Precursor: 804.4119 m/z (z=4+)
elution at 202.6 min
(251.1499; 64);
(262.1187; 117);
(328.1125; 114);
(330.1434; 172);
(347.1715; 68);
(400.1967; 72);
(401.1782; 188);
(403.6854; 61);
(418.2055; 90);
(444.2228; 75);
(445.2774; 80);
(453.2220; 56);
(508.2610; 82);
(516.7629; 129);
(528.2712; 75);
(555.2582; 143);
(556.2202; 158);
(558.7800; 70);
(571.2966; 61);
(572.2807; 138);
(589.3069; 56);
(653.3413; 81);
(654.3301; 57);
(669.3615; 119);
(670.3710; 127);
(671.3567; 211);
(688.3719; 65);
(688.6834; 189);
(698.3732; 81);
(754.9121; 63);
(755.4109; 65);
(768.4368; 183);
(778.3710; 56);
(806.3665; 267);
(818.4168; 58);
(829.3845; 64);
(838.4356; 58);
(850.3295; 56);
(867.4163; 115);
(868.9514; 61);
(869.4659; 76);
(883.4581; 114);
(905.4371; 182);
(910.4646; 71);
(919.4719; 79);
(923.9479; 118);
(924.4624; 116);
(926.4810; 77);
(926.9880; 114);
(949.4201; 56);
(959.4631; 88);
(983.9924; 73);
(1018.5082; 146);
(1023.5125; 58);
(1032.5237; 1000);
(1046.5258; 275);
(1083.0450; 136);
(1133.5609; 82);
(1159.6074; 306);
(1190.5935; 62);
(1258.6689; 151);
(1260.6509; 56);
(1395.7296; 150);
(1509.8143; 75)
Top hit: QAFAK[+43.0058]VFNTTPDDLDLHVIYDVSHNIAK (almost certain, 98%)
Formula: C145H220N38O45 | Error: +2.8 ppm | Bonds covered: 20 of 27 | From protein: RNA-splicing ligase RtcB homolog (RTCB, Q9Y3I0) | Species: Homo sapiens | Neutral mass: 3213.618 Da | Residues the ladder does not order: Q1-F3, D13-D15, S23-H24, N25-A27
Labelled peaks: 445.2774 y4, 669.3615 y6, 768.4368 y7, 883.4581 y8, 1046.5258 y9, 1159.6074 y10, 1258.6689 y11, 1395.7296 y12, 698.3732 y12++, 754.9121 y13++, 926.4810 y16++, 983.9924 y17++, 1032.5237 y18++, 688.6834 y18+++, 1083.0450 y19++, 1133.5609 y20++, 1190.5935 y21++, 347.1715 b3, 418.2055 b4, 589.3069 b5, 688.3719 b6, 1023.5125 b27+++, 330.1434 b3-NH3, 400.1967 b4-H2O, 401.1782 b4-NH3, 571.2966 b5-H2O, 572.2807 b5-NH3, 670.3710 b6-H2O, 671.3567 b6-NH3, 818.4168 b7-NH3, 516.7629 b9-H2O++, 251.1499 internal-LH, 262.1187 internal-FN, 328.1125 internal-PDD, 556.2202 internal-PDDLD, 755.4109 y13++ 13C, 926.9880 y16++ 13C

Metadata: Taxon: Homo sapiens. Sample conditions: strain: LoVo. Cleaved with trypsin. The spectra were recorded with HCD fragmentation.